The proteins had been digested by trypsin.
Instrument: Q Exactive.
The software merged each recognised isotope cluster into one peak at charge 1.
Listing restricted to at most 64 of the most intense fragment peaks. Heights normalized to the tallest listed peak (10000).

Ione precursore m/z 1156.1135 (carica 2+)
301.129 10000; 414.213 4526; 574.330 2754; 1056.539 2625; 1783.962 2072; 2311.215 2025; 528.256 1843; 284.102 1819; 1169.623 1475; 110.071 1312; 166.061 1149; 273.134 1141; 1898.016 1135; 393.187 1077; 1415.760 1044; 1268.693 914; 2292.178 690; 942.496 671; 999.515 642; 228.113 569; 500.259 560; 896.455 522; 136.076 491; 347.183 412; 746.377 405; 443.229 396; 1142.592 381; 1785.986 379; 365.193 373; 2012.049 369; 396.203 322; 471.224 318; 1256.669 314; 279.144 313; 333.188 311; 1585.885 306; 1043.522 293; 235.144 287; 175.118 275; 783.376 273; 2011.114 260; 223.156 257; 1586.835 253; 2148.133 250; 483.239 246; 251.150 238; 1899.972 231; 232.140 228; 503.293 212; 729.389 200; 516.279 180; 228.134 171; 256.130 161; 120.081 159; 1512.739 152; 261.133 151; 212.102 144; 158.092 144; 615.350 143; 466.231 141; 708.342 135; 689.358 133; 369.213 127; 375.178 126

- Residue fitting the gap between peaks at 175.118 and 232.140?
  The step is 57.022; glycine (G) has residue mass 57.021 and matches it.

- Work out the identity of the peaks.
  175.118,y1
232.140,y2
333.188,y3
503.293,y5
574.330,y6
689.358,y7
746.377,y8
942.496,y10
999.515,y11
500.259,y11^2
1056.539,y12
1169.623,y13
1268.693,y14
1415.760,y15
1585.885,y17
1783.962,y19
1898.016,y20
2011.114,y21
2148.133,y22
301.129,b2
414.213,b3
528.256,b4
783.376,b7
896.455,b8
1043.522,b9
1142.592,b10
158.092,y1-NH3
396.203,b3-H2O
708.342,b6-H2O
273.134,a2
2311.215,parent
212.102,internal-NP
223.156,internal-HI-CO
228.134,internal-IN
251.150,internal-HI
256.130,internal-PTG
365.193,internal-HIN
369.213,internal-PTGL
516.279,internal-PTGLF
615.350,internal-PTGLFV
110.071,imm. H
120.081,imm. F
136.076,imm. Y

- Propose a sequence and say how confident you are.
  YHINPTGLFVIGGPVGDAGLTGR (confidence 99%)

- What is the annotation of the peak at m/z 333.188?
  The peak at m/z 333.188 comes from y3, that is, the last 3 residues (TGR), charge 1+.

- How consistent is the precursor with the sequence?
  That is an error of +0.2 ppm, since the calculated m/z is 1156.1133.